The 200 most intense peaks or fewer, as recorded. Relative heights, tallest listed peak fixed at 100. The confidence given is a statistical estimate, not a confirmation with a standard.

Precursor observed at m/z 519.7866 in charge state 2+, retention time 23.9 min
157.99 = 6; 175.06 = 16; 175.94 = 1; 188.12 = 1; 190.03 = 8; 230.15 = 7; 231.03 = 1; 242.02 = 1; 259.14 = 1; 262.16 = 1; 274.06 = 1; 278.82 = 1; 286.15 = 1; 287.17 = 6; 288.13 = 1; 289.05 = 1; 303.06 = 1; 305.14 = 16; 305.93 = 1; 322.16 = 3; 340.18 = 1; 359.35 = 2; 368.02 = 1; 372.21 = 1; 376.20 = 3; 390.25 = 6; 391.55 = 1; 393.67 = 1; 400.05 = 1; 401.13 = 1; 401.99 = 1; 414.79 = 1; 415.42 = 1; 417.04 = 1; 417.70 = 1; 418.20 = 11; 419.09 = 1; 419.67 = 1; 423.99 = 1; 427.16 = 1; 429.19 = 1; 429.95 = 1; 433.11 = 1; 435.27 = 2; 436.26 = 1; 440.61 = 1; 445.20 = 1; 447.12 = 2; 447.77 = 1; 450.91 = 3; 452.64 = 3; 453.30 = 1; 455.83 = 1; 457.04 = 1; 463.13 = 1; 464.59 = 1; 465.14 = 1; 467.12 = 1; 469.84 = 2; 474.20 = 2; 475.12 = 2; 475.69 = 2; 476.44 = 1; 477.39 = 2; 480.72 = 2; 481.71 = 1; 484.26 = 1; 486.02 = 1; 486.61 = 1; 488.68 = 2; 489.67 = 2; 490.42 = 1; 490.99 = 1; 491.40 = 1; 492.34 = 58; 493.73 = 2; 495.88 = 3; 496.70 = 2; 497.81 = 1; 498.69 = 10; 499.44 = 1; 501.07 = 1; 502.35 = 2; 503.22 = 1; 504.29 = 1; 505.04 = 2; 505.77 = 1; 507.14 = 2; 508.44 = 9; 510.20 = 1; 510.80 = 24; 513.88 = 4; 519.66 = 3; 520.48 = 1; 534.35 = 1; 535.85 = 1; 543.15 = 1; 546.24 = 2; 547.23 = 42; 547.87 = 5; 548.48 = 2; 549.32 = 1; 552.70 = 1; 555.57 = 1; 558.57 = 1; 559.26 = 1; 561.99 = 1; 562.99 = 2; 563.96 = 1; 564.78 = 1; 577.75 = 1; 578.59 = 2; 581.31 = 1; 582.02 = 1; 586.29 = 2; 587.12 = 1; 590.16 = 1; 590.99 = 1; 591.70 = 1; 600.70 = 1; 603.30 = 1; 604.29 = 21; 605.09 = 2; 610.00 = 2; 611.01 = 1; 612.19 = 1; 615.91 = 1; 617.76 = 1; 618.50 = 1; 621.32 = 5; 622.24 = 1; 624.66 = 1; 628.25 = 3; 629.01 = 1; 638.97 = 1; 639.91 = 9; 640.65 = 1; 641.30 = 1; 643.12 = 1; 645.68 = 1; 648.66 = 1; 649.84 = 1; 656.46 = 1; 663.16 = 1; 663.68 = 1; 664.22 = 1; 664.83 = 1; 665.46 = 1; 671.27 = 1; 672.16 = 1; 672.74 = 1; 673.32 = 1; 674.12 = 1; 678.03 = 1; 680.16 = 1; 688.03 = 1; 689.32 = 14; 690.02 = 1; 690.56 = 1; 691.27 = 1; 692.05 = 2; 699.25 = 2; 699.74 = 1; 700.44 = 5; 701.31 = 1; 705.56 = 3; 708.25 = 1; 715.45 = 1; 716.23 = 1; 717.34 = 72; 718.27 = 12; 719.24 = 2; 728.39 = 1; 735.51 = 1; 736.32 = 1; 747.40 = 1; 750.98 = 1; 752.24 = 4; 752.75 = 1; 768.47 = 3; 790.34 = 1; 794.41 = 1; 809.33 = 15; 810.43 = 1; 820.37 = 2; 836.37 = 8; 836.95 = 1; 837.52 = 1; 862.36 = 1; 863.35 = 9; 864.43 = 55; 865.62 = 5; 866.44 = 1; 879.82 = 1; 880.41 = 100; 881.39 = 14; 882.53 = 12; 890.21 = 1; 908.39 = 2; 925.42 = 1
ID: [TMT6plex]-GMEGLFR
Confidence: confident, 99%
Modified residues: a TMT 6/10/11-plex tag on the N-terminus
Explained intensity: 49%
Cleavages seen: 6 of 6
Protein match: Pyruvate dehydrogenase E1 component (aceE, P0AFG9)
Residues: 528-534
Taxon: Escherichia coli
Observed mass: 1037.559 Da
Annotation:
717.34  b5+
492.34  y4+
864.43  b6+
547.23  b3+
510.80  p-H2O++
604.29  b4+
305.14  y2-NH3+
175.06  y1+
689.32  a5+
718.27  b5+ M+1
418.20  b2+
157.99  y1-NH3+
287.17  b1+
390.25  a2+
865.62  b6+ M+1
621.32  y5+
322.16  y2+
699.25  b5-H2O+
605.09  b4+ M+1
419.09  b2+ M+1
622.24  y5+ M+1

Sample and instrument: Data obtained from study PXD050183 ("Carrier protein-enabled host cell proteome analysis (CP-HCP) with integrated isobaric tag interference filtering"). The analysed material came from Escherichia coli. Conditions of this sample: strain: DH5-alpha; material: cell lysate digest; medium: LB broth. Digestion protease: trypsin. Instrument: Orbitrap Fusion, CID. Fragment tolerance: 0.5 m/z.